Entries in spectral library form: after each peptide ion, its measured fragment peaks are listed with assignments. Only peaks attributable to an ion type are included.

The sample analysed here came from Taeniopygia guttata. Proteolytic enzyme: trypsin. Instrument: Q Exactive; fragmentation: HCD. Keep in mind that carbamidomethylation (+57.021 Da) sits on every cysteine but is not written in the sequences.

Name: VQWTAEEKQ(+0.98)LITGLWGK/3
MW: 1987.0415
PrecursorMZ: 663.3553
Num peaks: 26
147.113 49 y1
159.092 81 Imm-W
186.123 22 y2-18
187.108 17 y2-17
200.140 19 a2
204.134 83 y2
211.107 47 b2-17
228.134 100 b2
272.161 11 internal ITG
390.213 65 y3
414.210 11 b3
431.178 5 internal TAEE
503.292 6 y4
560.324 30 y5
661.365 58 y6
737.393 11 y13(2+)
774.449 42 y7
787.934 17 y14(2+)
788.431 19 y14(2+) iso1
872.455 5 y15-17(2+)
880.967 28 y15(2+)
887.542 23 y8
1016.583 25 y9
1144.669 12 y10
1273.709 13 y11
1473.792 11 y13
Estimated confidence: almost certain, 98%

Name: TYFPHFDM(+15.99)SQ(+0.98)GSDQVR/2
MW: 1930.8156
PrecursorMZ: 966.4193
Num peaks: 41
136.076 3 Imm-Y
175.119 24 y1
207.124 35 internal PH-28
235.119 100 internal PH
237.123 82 a2
265.118 91 b2
274.187 3 y2
285.135 10 internal HF
382.187 16 internal FPH
394.176 3 b3-18
402.245 43 y3
412.186 13 b3
497.214 15 internal PHFD
509.240 2 b4
604.299 4 y5
618.305 5 a5
646.294 12 b5
661.330 18 y6
680.300 5 y12-64(2+)
712.297 5 y12(2+)
728.824 6 y13-64(2+)
760.822 27 y13(2+)
765.371 9 a6
790.362 11 y7
793.366 12 b6
834.345 4 y14(2+)
877.402 18 y8
908.392 5 b7
960.436 21 y9-64
1024.436 20 y9
1055.423 3 b8
1075.463 23 y10-64
1139.471 30 y10
1222.537 45 y11-64
1268.525 3 y11-18
1286.534 43 y11
1359.588 12 y12-64
1423.590 13 y12
1456.640 30 y13-64
1520.639 34 y13
1530.570 3 b13
Estimated confidence: almost certain, 99%

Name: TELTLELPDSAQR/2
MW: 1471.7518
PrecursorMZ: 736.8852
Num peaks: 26
102.055 7 Imm-E
159.076 4 internal SA
175.119 39 y1
187.144 15 internal LT-28
197.128 14 internal LT-18
203.103 35 a2
213.087 11 b2-18
215.139 32 internal LT
231.097 84 b2
243.134 10 internal EL
326.172 16 b3-18
344.182 26 b3
427.220 25 b4-18
445.232 14 b4
457.265 8 internal ELTL
461.247 36 y4
540.300 8 b5-18
656.302 4 y6-17
669.345 8 b6-18
673.326 100 y6
687.357 7 b6
786.411 43 y7
897.436 7 y8-18
915.453 54 y8
1028.540 36 y9
1129.592 32 y10
Estimated confidence: almost certain, 99%